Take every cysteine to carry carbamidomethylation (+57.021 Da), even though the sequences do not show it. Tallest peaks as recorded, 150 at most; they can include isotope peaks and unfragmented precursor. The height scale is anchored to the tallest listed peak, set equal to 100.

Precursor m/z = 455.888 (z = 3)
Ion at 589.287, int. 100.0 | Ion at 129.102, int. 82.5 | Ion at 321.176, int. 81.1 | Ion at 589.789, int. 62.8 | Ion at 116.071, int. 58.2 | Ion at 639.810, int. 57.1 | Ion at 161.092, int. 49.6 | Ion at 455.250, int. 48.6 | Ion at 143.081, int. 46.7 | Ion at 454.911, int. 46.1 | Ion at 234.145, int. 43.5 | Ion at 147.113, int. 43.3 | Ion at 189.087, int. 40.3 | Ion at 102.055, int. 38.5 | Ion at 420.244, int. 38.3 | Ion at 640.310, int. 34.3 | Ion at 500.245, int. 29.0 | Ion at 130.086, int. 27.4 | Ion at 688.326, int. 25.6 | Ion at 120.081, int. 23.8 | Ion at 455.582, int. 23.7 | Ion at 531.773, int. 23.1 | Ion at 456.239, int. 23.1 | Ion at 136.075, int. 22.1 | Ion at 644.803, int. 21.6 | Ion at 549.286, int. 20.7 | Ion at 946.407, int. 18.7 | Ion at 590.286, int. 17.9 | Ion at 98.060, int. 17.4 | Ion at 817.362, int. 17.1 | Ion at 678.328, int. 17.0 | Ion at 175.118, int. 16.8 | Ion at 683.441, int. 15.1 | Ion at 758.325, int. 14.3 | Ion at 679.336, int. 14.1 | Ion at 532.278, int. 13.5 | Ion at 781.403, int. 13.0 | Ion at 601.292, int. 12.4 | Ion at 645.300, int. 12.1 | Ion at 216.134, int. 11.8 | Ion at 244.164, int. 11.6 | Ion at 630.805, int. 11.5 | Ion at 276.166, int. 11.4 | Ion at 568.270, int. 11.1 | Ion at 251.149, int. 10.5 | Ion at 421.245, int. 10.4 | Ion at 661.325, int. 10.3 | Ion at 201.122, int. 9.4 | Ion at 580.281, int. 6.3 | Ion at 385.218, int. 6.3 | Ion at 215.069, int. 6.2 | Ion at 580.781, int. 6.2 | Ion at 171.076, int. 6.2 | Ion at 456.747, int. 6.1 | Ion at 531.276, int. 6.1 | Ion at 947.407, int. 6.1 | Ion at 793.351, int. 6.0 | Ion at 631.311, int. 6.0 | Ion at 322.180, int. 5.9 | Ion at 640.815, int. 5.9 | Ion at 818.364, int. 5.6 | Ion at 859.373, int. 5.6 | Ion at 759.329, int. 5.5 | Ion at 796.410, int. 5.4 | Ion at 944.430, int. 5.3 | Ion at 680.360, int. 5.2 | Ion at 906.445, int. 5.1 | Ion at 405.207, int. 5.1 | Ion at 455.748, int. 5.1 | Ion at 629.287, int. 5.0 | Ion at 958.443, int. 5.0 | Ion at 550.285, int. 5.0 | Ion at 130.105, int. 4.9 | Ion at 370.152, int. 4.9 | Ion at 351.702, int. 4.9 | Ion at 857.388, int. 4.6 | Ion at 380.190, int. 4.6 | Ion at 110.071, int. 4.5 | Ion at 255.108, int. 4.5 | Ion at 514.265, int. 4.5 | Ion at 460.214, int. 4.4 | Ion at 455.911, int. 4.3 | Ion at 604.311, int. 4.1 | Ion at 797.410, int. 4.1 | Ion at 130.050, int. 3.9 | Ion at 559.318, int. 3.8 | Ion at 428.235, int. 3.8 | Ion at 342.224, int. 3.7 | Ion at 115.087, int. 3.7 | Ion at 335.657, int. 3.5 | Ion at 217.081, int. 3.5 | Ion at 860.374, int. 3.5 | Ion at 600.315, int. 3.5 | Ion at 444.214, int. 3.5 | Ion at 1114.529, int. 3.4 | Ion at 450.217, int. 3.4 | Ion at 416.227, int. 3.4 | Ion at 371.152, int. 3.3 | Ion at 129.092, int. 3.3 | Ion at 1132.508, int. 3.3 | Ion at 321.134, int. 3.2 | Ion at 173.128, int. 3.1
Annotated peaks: imm E (102.055), y1-H2O (129.102), y1-NH3 (130.086), y1-H2O isotope (130.105), y1 (147.113), y3 2+ (161.092), b2-H2O (171.076), b2 (189.087), y2-H2O (216.134), internal TD (217.081), y2 (234.145), y3 (321.176), y3 isotope (322.180), b6-H2O 2+ (335.657), internal DRL (385.218), y4 (420.244), y4 isotope (421.245), b4 (460.214), internal DRLD (500.245), internal RLDE (514.265), y5-H2O (531.276), y9 2+ (531.773), y9 2+ isotope (532.278), y5 (549.286), y5 isotope (550.285), y10-H2O 2+ (580.281), y10-H2O 2+ isotope (580.781), y10 2+ (589.287), y10 2+ isotope (589.789), y10 2+ 2nd isotope (590.286), y11-H2O 2+ (630.805), y11-H2O 2+ isotope (631.311), y11 2+ (639.810), y11 2+ isotope (640.310), y11 2+ 2nd isotope (640.815), y6 (678.328), y6 isotope (679.336), b6 (688.326), y7 (793.351), b7 (817.362), b7 isotope (818.364), y8 (906.445), b8 (946.407), b8 isotope (947.407), b10 (1132.508)
Best hit: STDRLDEEVSSK (prob. 99%)
PTMs: none | Formula: C54H92N16O25 | Calculated mass: 1364.6420 Da | Explained intensity: 62% | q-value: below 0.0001 | Taxon: Nasonia vitripennis | Stretches of unproven order: none

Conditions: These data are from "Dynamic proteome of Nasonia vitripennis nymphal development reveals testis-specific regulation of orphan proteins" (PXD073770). Sample source (organism): Nasonia vitripennis. Proteins were cut into peptides with trypsin. The mass spectrometer used for acquisition was Q Exactive HF.